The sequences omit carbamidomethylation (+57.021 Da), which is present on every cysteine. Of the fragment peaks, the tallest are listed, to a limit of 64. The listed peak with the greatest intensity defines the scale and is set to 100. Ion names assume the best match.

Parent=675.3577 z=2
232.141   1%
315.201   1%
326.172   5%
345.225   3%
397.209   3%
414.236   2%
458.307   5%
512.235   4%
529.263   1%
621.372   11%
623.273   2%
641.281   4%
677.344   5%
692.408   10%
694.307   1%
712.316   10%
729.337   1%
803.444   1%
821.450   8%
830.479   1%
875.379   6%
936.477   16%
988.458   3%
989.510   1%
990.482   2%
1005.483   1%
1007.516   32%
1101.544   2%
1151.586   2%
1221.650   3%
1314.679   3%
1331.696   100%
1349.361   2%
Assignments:
1007.516,y9
936.477,y8
621.372,y5
692.408,y6
712.316,b6-NH3
821.450,y7
875.379,b7-NH3
458.307,y4
326.172,b2-NH3
512.235,b4-NH3
641.281,b5-NH3
397.209,b3-NH3
1221.650,y10
345.225,y3
988.458,b8-NH3
990.482,y9-NH3
414.236,b3
1101.544,b9-NH3
232.141,y2
315.201,a2
1005.483,b8
803.444,y7-H2O
729.337,b6
529.263,b4
989.510,y9-H2O
Peptide matches:
* QK(hib)ADEAYLIGR - very likely, 90%
Mods: hydroxyisobutyrylation on K2
Chemical formula: C59H96N16O20
Mass error: +1.6 ppm
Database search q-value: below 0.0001
Precursor neutral mass: 1348.701 Da

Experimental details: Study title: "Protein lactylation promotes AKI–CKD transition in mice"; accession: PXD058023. Species: Mus musculus. Conditions of this sample: material: kidney. The peptides come from proteins digested with trypsin. Mass spectrometer: timsTOF Pro. Fragment m/z values are singly charged equivalents where a charge could be assigned, and as recorded otherwise.